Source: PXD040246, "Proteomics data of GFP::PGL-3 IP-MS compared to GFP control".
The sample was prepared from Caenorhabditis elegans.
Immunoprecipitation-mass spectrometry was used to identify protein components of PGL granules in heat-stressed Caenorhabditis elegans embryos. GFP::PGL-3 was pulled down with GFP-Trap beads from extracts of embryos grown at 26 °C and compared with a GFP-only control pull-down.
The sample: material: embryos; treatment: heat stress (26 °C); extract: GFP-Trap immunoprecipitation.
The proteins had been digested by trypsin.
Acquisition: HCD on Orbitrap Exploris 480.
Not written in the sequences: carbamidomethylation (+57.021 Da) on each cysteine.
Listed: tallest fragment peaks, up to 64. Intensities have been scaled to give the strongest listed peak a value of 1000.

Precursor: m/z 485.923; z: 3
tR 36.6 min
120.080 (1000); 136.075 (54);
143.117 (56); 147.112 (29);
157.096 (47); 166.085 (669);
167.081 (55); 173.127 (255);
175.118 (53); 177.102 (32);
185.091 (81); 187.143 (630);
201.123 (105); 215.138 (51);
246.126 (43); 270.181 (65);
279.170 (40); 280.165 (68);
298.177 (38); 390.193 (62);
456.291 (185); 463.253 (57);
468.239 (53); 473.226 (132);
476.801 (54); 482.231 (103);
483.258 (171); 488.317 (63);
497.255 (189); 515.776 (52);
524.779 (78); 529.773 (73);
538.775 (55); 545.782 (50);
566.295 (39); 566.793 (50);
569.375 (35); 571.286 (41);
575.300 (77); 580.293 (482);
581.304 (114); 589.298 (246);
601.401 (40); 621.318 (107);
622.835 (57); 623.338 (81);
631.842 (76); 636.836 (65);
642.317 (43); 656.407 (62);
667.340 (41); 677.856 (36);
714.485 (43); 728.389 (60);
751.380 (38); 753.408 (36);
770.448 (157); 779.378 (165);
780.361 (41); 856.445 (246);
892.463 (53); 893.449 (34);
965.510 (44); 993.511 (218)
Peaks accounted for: 166.085 -> y1, 279.170 -> y2, 463.253 -> y4, 621.318 -> y10^2+, 677.856 -> y11^2+, 215.138 -> b2, 728.389 -> b6, 856.445 -> b7, 993.511 -> b8, 497.255 -> b8^2+, 545.782 -> b9^2+, 589.298 -> b10^2+, 580.293 -> b10-H2O^2+, 636.836 -> b11-H2O^2+, 187.143 -> a2, 965.510 -> a8, 157.096 -> int. PS-CO, 167.081 -> int. PS-H2O, 173.127 -> int. SI-CO, 185.091 -> int. PS, 201.123 -> int. SI, 120.080 -> Imm-F
Possible sequences:
- TIDRIEQHPSIF (prob. 0.99)
Calculated monoisotopic mass: 1454.7518 Da | Protein's organism: Caenorhabditis elegans | Observed mass: 1454.747 Da | Stretches of unproven order: D3-E6